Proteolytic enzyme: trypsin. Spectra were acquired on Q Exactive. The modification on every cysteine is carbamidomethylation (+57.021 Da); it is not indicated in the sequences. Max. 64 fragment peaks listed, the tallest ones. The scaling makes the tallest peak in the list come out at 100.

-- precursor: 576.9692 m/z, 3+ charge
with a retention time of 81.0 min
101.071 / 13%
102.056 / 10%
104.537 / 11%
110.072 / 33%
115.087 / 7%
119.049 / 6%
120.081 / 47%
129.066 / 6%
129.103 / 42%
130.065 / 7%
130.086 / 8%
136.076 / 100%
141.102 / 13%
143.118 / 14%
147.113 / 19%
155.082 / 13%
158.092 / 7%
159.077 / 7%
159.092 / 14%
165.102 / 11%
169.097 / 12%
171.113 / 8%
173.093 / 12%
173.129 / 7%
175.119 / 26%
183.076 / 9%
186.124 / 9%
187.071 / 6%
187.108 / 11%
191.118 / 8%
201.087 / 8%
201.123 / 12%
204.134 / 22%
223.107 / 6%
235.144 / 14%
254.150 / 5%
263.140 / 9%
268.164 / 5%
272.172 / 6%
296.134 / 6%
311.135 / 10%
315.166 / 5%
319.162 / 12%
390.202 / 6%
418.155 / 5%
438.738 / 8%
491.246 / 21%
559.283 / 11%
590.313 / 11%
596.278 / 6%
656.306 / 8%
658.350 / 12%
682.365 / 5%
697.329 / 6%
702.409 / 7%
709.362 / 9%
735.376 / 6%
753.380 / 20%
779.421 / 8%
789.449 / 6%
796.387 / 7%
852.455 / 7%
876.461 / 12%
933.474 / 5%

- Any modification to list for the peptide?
  No modifications to list.

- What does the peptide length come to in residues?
  17 amino acid residues.

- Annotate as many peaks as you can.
  147.113 y1
204.134 y2
319.162 y3
390.202 y4
491.246 y5
590.313 y6
753.380 y7
852.455 y8
159.077 b2
296.134 b3
596.278 b6
709.362 b7
129.103 y1-H2O
130.086 y1-NH3
186.124 y2-H2O
187.108 y2-NH3
735.376 y7-H2O
268.164 internal PAV
110.072 imm(H)
136.076 imm(Y)

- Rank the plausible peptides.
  {"TGHKGDLPAVYVTADGK": "99%"}

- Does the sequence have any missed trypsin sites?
  1 (after K4).

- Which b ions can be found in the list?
  b2, b3, b6 and b7.

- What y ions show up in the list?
  y1, y2, y3, y4, y5, y6, y7 and y8.